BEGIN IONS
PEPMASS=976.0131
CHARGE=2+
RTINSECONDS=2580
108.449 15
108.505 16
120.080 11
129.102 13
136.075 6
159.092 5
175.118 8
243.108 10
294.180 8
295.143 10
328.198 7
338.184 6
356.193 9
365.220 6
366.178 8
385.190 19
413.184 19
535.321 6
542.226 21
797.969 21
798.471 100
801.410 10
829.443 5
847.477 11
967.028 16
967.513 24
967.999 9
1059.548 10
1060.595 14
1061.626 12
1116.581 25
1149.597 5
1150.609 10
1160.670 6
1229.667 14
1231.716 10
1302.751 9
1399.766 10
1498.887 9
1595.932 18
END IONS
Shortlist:
* FFAWGLLGPDYRGPLNK - very likely, 90%
Mass error: -1.8 ppm
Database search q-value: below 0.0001
Protein: Lipolytic protein G-D-S-L family (Amuc_0455, B2UNI1)
Residues: 137-153
Organism: Akkermansia muciniphila
Observed mass: 1950.012 Da
Residues the ladder does not order: G5-L6, P9-D10, Y11-K17
Peaks accounted for: imm F at 120.080, y1-H2O at 129.102, imm Y at 136.075, imm W at 159.092, b2 at 295.143, a3 at 338.184, b3 at 366.178, y7 at 847.477, p-NH3^2+ at 967.513, y9 at 1059.548, y10 at 1116.581, y11 at 1229.667, y13 at 1399.766

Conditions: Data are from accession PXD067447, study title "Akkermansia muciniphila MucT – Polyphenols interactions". Sample species: Akkermansia muciniphila ATCC BAA-835. Conditions of this sample: strain: MucT (ATCC BAA-835); material: cells; medium: basal medium; treatment: vehicle control; time: 21 h. Digestion of the proteins employed trypsin. Fragment spectra were generated by HCD and measured on Orbitrap Exploris 480.